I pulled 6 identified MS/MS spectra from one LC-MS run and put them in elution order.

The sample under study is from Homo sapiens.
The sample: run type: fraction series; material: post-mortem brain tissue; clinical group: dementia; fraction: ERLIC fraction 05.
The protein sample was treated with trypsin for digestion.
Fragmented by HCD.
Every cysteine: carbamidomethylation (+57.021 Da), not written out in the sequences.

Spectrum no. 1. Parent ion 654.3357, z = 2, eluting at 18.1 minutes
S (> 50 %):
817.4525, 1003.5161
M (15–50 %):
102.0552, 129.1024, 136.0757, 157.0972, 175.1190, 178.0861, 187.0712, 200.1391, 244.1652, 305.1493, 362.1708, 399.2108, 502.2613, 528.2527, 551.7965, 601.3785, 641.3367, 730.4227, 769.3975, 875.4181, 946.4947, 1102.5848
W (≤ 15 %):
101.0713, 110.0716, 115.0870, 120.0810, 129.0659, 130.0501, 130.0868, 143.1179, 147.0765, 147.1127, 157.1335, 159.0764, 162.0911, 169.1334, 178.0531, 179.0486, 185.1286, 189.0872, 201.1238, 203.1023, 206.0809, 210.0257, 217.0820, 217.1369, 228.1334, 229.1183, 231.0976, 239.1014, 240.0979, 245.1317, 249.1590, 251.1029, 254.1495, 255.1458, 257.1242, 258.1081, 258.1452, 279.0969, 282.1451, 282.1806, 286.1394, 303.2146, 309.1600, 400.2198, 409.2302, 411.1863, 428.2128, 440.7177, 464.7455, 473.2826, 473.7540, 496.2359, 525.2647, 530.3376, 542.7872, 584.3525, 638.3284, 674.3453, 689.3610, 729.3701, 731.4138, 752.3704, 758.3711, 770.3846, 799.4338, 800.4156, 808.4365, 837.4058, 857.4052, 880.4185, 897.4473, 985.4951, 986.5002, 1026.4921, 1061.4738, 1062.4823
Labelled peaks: 147.1127 = y1; 303.2146 = y2; 530.3376 = y4; 601.3785 = y5; 730.4227 = y6; 817.4525 = y7; 409.2302 = y7++; 946.4947 = y8; 473.7540 = y8++; 1003.5161 = y9; 502.2613 = y9++; 1102.5848 = y10; 551.7965 = y10++; 206.0809 = b1; 305.1493 = b2; 362.1708 = b3; 129.1024 = y1-H2O; 130.0868 = y1-NH3; 584.3525 = y5-NH3; 400.2198 = y7-H2O++; 464.7455 = y8-H2O++; 542.7872 = y10-H2O++; 178.0861 = a1; 157.0972 = VG internal; 159.0764 = GE-CO internal; 187.0712 = GE internal; 189.0872 = ES-CO internal; 200.1391 = NI-CO internal; 217.0820 = ES internal; 228.1334 = NI internal; 286.1394 = VGE internal; 428.2128 = EANI internal; 102.0552 = imm. E; 136.0757 = imm. Y
Proposed sequence: (ac)-YVGESEANIRK
ID confidence: 99%

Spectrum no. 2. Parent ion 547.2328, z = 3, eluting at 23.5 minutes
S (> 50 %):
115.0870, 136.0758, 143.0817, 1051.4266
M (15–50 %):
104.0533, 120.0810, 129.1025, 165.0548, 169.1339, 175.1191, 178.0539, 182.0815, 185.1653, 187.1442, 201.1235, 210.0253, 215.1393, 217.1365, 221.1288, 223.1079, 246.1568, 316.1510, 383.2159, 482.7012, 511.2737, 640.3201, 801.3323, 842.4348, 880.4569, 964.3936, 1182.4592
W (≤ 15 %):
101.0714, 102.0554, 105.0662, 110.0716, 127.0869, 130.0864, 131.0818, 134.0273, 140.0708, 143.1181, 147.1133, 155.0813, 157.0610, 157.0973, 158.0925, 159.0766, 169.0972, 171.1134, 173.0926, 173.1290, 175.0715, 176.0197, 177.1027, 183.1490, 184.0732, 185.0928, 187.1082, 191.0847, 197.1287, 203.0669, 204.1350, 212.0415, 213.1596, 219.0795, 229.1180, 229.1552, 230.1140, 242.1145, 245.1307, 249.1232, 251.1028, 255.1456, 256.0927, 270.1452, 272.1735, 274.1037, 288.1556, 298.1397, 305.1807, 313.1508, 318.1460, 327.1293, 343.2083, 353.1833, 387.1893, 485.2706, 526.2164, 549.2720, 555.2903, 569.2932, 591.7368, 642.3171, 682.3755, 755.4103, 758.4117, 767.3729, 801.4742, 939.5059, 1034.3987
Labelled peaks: 175.1191 = y1; 246.1568 = y2; 383.2159 = y3; 801.3323 = y6; 964.3936 = y7; 482.7012 = y7++; 1051.4266 = y8; 526.2164 = y8++; 1182.4592 = y9; 591.7368 = y9++; 143.0817 = b2; 230.1140 = b3; 158.0925 = y1-NH3; 1034.3987 = y8-NH3; 327.1293 = b4-H2O; 115.0870 = a2; 256.0927 = ASD-H2O internal; 274.1037 = ASD internal; 298.1397 = SDL-H2O internal; 316.1510 = SDL internal; 387.1893 = ASDL internal; 102.0554 = imm. E; 104.0533 = imm. M; 110.0716 = imm. H; 136.0758 = imm. Y
Proposed sequence: AASDLMSYCEQ(deam)HAR
ID confidence: 90%
Also possible: ASADLMSYCEEHAR (5%)
More than one sequence is compatible with the scan.

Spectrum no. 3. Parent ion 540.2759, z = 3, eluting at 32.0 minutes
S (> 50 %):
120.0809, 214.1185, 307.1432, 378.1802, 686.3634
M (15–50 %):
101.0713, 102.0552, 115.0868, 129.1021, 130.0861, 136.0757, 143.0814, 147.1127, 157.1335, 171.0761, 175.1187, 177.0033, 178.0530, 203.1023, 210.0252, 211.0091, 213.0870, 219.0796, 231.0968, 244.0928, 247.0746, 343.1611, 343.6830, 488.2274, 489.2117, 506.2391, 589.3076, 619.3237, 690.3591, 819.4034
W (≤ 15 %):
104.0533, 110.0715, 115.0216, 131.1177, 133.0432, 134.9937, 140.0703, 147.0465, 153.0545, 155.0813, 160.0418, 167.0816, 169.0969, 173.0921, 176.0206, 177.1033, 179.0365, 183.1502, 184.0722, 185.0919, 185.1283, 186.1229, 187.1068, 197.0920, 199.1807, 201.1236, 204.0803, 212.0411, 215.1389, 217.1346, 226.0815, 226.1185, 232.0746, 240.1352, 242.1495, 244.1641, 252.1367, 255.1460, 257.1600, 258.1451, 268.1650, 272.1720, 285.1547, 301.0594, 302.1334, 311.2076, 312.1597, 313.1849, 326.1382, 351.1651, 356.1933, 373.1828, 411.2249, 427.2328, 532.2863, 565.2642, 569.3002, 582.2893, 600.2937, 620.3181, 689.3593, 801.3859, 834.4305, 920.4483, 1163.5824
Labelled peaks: 147.1127 = y1; 307.1432 = y2; 378.1802 = y3; 506.2391 = y4; 619.3237 = y5; 690.3591 = y6; 819.4034 = y7; 920.4483 = y8; 1163.5824 = y11; 582.2893 = y11++; 214.1185 = b2; 343.1611 = b3; 600.2937 = b6; 129.1021 = y1-H2O; 130.0861 = y1-NH3; 488.2274 = y4-H2O; 489.2117 = y4-NH3; 801.3859 = y7-H2O; 197.0920 = b2-NH3; 326.1382 = b3-NH3; 186.1229 = a2; 240.1352 = IGS-H2O internal; 258.1451 = IGS internal; 302.1334 = TEA internal; 313.1849 = AIQ internal; 101.0713 = imm. Q; 102.0552 = imm. E; 133.0432 = imm. C(cam)
Proposed sequence: VNQ(deam)IGSVTEAIQACK
ID confidence: 98%

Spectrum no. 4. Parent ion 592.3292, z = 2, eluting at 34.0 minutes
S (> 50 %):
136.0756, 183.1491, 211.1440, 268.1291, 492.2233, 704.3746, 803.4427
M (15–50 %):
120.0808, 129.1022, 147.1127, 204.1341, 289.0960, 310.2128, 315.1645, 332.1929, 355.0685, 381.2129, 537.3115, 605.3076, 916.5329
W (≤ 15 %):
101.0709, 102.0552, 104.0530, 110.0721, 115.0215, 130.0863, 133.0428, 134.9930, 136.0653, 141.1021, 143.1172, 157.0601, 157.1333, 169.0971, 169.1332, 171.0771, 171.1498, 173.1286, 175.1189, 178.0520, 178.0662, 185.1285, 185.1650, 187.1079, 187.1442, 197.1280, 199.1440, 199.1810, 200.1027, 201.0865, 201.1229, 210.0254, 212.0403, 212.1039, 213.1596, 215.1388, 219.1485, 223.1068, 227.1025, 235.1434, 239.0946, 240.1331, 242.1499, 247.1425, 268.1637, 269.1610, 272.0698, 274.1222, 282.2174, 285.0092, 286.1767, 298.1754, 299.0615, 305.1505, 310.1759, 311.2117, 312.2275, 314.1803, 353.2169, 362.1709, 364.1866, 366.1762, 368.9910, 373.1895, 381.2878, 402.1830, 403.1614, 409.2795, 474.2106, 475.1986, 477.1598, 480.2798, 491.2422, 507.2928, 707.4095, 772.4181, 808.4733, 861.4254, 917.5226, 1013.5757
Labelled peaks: 147.1127 = y1; 204.1341 = y2; 332.1929 = y3; 492.2233 = y4; 605.3076 = y5; 704.3746 = y6; 803.4427 = y7; 916.5329 = y8; 1013.5757 = y9; 507.2928 = y9++; 171.0771 = b2; 268.1291 = b3; 381.2129 = b4; 480.2798 = b5; 129.1022 = y1-H2O; 130.0863 = y1-NH3; 187.1079 = y2-NH3; 314.1803 = y3-H2O; 315.1645 = y3-NH3; 474.2106 = y4-H2O; 475.1986 = y4-NH3; 240.1331 = a3; 353.2169 = a4; 310.2128 = PLV internal; 312.2275 = LVV internal; 373.1895 = VIC internal; 402.1830 = ICQ internal; 409.2795 = PLVV internal; 101.0709 = imm. Q; 133.0428 = imm. C(cam)
Proposed sequence: (ac)-GAPLVVICQGK
ID confidence: 99%

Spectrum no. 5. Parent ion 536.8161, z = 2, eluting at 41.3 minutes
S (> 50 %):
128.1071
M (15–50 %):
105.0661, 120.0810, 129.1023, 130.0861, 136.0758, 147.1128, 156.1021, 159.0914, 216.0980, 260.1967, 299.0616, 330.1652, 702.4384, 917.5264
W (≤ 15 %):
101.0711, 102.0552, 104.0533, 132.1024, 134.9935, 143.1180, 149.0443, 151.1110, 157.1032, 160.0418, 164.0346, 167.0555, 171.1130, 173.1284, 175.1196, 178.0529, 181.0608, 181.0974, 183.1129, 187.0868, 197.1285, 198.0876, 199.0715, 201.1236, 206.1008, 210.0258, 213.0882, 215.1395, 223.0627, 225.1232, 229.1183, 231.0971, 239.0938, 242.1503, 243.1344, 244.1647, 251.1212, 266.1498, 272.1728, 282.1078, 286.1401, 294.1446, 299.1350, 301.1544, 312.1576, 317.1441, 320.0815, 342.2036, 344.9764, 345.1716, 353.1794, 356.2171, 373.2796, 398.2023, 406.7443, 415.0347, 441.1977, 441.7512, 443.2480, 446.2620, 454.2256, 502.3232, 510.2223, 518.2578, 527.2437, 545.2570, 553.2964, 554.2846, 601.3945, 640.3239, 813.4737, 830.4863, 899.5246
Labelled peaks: 147.1128 = y1; 260.1967 = y2; 373.2796 = y3; 502.3232 = y4; 601.3945 = y5; 702.4384 = y6; 830.4863 = y7; 917.5264 = y8; 156.1021 = b1; 243.1344 = b2; 129.1023 = y1-H2O; 130.0861 = y1-NH3; 813.4737 = y7-NH3; 406.7443 = y7-H2O++; 899.5246 = y8-H2O; 225.1232 = b2-H2O; 353.1794 = b3-H2O; 454.2256 = b4-H2O; 553.2964 = b5-H2O; 554.2846 = b5-NH3; 128.1071 = a1; 215.1395 = a2; 173.1284 = TV-CO internal; 183.1129 = TV-H2O internal; 198.0876 = SQ-H2O internal; 201.1236 = TV internal; 216.0980 = SQ internal; 229.1183 = VE internal; 299.1350 = SQT-H2O internal; 312.1576 = TVE-H2O internal; 317.1441 = SQT internal; 330.1652 = TVE internal; 342.2036 = VEI internal; 356.2171 = EIL internal; 443.2480 = TVEI internal; 101.0711 = imm. Q; 102.0552 = imm. E; 157.1032 = b1 iso1
Proposed sequence: (ac)-ISQTVEILK
ID confidence: 99%

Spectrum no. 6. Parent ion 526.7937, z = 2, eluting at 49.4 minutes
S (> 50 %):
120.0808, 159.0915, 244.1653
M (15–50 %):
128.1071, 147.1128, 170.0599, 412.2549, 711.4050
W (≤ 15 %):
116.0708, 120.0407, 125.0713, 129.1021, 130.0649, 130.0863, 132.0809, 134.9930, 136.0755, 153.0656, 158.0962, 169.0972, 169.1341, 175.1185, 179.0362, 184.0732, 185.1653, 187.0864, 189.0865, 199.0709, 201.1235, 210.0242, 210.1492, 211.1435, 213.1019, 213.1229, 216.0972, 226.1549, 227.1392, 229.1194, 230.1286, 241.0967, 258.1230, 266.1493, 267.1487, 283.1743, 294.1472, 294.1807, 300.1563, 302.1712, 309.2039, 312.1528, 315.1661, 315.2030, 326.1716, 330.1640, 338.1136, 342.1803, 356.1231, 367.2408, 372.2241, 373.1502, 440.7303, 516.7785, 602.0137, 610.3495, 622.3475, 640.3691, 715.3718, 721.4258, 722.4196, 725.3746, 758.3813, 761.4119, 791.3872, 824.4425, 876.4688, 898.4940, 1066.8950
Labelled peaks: 147.1128 = y1; 244.1653 = y2; 315.2030 = y3; 412.2549 = y4; 640.3691 = y6; 711.4050 = y7; 342.1803 = b2; 129.1021 = y1-H2O; 130.0863 = y1-NH3; 226.1549 = y2-H2O; 227.1392 = y2-NH3; 440.7303 = y8-NH3++; 128.1071 = a1; 169.0972 = PA internal; 201.1235 = DI-CO internal; 211.1435 = IP internal; 229.1194 = DI internal; 230.1286 = WA-CO internal; 258.1230 = WA internal; 266.1493 = PAP internal; 300.1563 = ADI internal; 326.1716 = DIP internal; 373.1502 = WAD internal; 159.0915 = imm. W
Proposed sequence: (ac)-IWADIPAPK
ID confidence: 99%